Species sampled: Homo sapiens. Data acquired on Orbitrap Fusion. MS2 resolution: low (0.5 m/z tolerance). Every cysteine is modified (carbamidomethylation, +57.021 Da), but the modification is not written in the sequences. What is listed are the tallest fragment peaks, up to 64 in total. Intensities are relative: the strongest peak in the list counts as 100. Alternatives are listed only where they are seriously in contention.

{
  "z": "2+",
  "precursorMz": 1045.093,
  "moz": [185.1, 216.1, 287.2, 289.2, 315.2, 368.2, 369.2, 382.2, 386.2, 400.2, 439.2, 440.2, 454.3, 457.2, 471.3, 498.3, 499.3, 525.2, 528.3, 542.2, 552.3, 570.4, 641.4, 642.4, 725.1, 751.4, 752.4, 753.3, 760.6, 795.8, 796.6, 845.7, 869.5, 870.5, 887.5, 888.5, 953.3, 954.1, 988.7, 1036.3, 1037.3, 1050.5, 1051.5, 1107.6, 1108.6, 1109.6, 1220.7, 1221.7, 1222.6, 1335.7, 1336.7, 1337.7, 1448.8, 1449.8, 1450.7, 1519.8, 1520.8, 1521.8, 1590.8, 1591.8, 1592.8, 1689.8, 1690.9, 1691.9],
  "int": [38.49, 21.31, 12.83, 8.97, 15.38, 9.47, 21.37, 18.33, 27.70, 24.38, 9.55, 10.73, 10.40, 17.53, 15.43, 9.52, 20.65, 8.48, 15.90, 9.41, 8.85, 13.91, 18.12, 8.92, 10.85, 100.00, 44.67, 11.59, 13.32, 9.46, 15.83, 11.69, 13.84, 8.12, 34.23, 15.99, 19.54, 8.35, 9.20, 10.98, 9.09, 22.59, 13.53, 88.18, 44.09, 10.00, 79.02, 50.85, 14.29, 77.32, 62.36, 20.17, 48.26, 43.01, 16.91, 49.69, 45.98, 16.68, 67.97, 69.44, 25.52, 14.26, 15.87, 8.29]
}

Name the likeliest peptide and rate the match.
IASQVAALDLGYK[+8.0142]PGVEAIR[+10.0083]
Match confidence: very high, 99%

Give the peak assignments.
y7 = 751.4, y10 = 1107.6, y11 = 1220.7, y12 = 1335.7, y15 = 1590.8, y12+i = 1336.7, y11+i = 1221.7, y14 = 1519.8, y13 = 1448.8, y14+i = 1520.8, y7+i = 752.4, y10+i = 1108.6, y13+i = 1449.8, y1 or b2 = 185.1, y8 = 887.5, b4 = 400.2, y9 = 1050.5, y3 = 369.2, b5 = 499.3, y18²⁺ or b19²⁺ = 953.3, b4-H2O = 382.2, b7 = 641.4, y8+i = 888.5, y16+i = 1690.9, a5 = 471.3, y16 = 1689.8, b6 = 570.4, b9 = 869.5, y9+i = 1051.5, y14²⁺ = 760.6, y16²⁺ = 845.7, precursor-H2O²⁺ = 1036.3, y13²⁺ = 725.1, y4 = 498.3, y15²⁺ = 795.8, a6 = 542.2, y19²⁺ = 988.7, b7+i = 642.4, b6-H2O = 552.3

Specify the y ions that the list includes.
y3, y4, y7, y8, y9, y10, y11, y12, y13, y14, y15, y16 and y19.

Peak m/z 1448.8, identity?
It is y13 at m/z 1448.8: the last 13 residues (LDLGYKPGVEAIR), charge 1+.